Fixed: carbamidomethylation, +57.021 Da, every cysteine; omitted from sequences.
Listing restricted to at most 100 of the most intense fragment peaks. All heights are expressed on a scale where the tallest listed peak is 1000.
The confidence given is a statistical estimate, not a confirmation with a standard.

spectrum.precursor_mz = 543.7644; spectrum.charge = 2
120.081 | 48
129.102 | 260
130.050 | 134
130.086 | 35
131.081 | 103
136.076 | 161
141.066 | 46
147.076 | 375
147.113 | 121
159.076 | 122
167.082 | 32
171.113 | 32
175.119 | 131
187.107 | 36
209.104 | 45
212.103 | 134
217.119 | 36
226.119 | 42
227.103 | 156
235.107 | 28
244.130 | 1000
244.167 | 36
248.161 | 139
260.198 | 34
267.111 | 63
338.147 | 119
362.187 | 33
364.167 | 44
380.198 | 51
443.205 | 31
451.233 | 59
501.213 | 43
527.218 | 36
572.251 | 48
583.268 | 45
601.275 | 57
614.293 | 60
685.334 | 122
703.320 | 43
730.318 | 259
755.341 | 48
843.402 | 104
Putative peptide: ASAYAHELPQ
Match confidence: 0.99
Lower-ranked matches: -
Chemical formula: C48H71N13O16 | Precursor error: +0.1 ppm | Explained intensity: 69% | Backbone bonds with an ion: 5 of 9 | Neutral mass: 1085.514 Da | Termini: one end was not made by the enzyme | Stretches of unproven order: A1-S2, A3-H6
Annotated peaks:
244.13: y2
147.08: y1
730.32: b7
136.08: Y immonium
227.10: y2-17
212.10: b3-18
130.05: y1-17
159.08: b2
338.15: internal AHE
843.40: b8
131.08: a2
267.11: internal HE
451.23: internal AHEL
601.28: b6
141.07: b2-18
583.27: b6-18
209.10: internal AH
501.21: internal YAHE
226.12: y2-18
443.21: internal AYAH
235.11: internal AY

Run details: The sample was prepared from Arabidopsis thaliana. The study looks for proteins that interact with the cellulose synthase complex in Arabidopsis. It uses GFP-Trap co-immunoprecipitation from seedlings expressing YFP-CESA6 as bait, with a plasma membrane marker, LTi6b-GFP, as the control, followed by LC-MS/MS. Recorded for this sample: material: seedlings; genotype: expressing LTi6b-GFP; treatment: control bait LTi6b-GFP; time: 10 days old; extract: GFP-Trap immunoprecipitation, on-bead trypsin digest. Digestion enzyme: trypsin. The mass spectrometer used was Q Exactive, with HCD as the fragmentation method.